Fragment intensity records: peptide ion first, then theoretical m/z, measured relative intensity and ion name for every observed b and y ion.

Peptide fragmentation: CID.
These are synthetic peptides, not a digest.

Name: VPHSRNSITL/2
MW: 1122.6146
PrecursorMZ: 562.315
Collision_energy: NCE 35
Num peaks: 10
233.150 4 y2
334.187 2 b3
389.701 3 b7++
446.243 8 b8++
464.254 100 y8++
496.767 13 b9++
512.780 15 y9++
790.442 4 y7
891.480 6 b8
927.501 4 y8

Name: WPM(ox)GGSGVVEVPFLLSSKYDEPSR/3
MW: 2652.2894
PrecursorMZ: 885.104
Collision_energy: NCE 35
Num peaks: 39
284.139 4 b2
359.204 23 y3
431.175 2 b3
488.246 48 y4
491.235 4 y8++
534.751 4 y9++
545.218 4 b5
591.293 8 y10++
603.273 10 y5
632.250 4 b6
647.836 10 y11++
689.271 2 b7
766.337 40 y6
769.896 100 y13++
788.340 15 b8
819.430 42 y14++
894.432 8 y7
933.486 77 y16++
981.464 21 y8
983.020 19 y17++
1011.531 46 y18++
1016.451 19 b10
1055.047 10 y19++
1068.496 35 y9
1083.532 79 b20++
1112.068 65 y21++
1115.519 33 b11
1148.054 6 b21++
1181.580 27 y10
1185.586 35 y22++
1212.572 17 b12
1234.112 15 y23++
1294.664 4 y11
1359.640 6 b13
1441.732 2 y12
1472.724 2 b14
1538.785 27 y13
1585.808 4 b15
1637.853 2 y14

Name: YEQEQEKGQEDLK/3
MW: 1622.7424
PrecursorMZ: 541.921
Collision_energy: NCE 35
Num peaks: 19
260.197 28 y2
293.113 23 b2
375.224 2 y3
409.224 3 y7++
421.172 4 b3
473.746 3 y8++
504.266 2 y4
550.214 2 b4
560.749 3 b9++
602.296 13 y10++
625.270 2 b10++
666.326 100 y11++
678.273 2 b5
682.784 33 b11++
689.346 8 y6
730.847 29 y12++
739.326 1 b12++
807.316 3 b6
817.441 1 y7

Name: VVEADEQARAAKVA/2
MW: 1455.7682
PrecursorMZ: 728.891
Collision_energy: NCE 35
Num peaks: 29
317.218 3 y3
328.187 3 b3
388.255 1 y4
459.293 1 y5
472.270 2 y9++
499.749 3 b9++
514.251 4 b5
529.783 2 y10++
535.267 5 b10++
565.302 6 y11++
570.786 5 b11++
615.394 7 y6
629.823 13 y12++
634.833 8 b12++
643.293 2 b6
679.357 5 y13++
684.367 100 b13++
686.431 4 y7
771.352 2 b7
814.489 5 y8
842.389 2 b8
943.532 9 y9
998.490 6 b9
1058.559 3 y10
1069.527 6 b10
1129.596 4 y11
1140.564 33 b11
1258.639 3 y12
1268.659 4 b12

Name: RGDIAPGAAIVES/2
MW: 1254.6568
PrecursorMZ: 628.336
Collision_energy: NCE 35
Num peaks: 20
235.092 5 y2
329.157 2 b3
334.161 9 y3
405.217 4 b9++
442.241 5 b4
447.245 5 y4
461.759 24 b10++
511.293 54 b11++
513.278 34 b5
518.282 6 y5
575.814 100 b12++
589.319 2 y6
610.331 12 b6
738.389 8 b8
743.393 29 y8
809.426 13 b9
814.430 4 y9
922.510 33 b10
927.515 9 y10
1021.579 30 b11

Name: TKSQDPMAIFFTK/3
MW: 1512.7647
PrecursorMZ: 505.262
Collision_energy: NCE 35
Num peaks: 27
230.150 3 b2
248.160 4 y2
271.652 3 y4++
280.637 3 b5++
328.194 10 y5++
329.164 6 b6++
363.713 12 y6++
394.684 17 b7++
395.229 12 y3
430.203 40 b8++
445.241 6 b4
477.760 100 y8++
486.745 100 b9++
535.273 4 y9++
542.297 43 y4
560.267 22 b5
599.302 3 y10++
633.813 3 b11++
642.818 14 y11++
655.381 38 y5
657.320 18 b6
684.337 7 b12++
726.419 49 y6
788.361 14 b7
857.459 4 y7
859.398 11 b8
954.512 4 y8

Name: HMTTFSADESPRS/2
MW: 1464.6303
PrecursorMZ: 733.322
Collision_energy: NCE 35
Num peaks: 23
269.107 36 b2
359.204 5 y3
370.154 4 b3
424.691 2 y8++
446.236 17 y4
471.202 2 b4
498.225 1 y9++
575.278 34 y5
618.270 8 b5
664.793 2 y12++
680.801 11 b12++
690.305 11 y6
705.302 6 b6
761.342 10 y7
776.340 3 b7
848.374 28 y8
891.367 22 b8
995.443 20 y9
1020.409 11 b9
1096.491 25 y10
1107.441 5 b10
1197.538 100 y11
1328.579 19 y12

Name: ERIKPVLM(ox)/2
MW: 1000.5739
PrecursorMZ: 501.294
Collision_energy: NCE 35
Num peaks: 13
166.053 31 y1
279.137 33 y2
286.151 8 b2
362.229 6 b6++
399.235 6 b3
418.771 69 b7++
436.773 100 y7++
475.258 39 y4
527.330 47 b4
603.353 6 y5
716.438 8 y6
723.451 44 b6
836.535 50 b7